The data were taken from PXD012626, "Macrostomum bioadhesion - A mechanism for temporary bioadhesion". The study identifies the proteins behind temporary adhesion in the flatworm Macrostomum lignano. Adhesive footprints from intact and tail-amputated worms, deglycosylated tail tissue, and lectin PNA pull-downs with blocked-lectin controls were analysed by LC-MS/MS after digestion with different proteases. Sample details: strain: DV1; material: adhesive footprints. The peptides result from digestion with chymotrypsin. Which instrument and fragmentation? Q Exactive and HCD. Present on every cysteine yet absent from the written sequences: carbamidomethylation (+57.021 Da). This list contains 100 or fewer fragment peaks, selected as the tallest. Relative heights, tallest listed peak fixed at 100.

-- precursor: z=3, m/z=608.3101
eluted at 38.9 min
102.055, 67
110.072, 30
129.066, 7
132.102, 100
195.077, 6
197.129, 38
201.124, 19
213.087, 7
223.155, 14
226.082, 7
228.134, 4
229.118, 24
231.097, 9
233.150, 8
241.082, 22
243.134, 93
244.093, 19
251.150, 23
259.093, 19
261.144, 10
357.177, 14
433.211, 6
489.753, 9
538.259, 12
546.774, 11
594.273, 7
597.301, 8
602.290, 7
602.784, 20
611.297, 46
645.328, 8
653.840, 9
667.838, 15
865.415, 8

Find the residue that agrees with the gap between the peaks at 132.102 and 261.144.
The match is glutamate (E): gap 129.042, residue mass 129.043.

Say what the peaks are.
132.102 -> y1 | 261.144 -> y2 | 251.150 -> b2 | 865.415 -> b7 | 433.211 -> b7 2+ | 489.753 -> b8 2+ | 546.774 -> b9 2+ | 611.297 -> b10 2+ | 667.838 -> b11 2+ | 243.134 -> y2-H2O | 538.259 -> b9-NH3 2+ | 602.290 -> b10-H2O 2+ | 602.784 -> b10-NH3 2+ | 223.155 -> a2 | 201.124 -> internal-DL-CO | 228.134 -> internal-LN | 229.118 -> internal-DL | 231.097 -> internal-EE-CO | 241.082 -> internal-EE-H2O | 244.093 -> internal-QD | 259.093 -> internal-EE | 357.177 -> internal-QDL | 102.055 -> imm(E) | 110.072 -> imm(H)

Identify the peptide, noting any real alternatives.
HLNKEQDLNEIVEEL
Estimated probability: 0.99

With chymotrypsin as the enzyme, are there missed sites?
2: after L2 and L8.

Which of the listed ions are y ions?
y1 and y2.

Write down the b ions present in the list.
b2, b7, b8, b9, b10 and b11.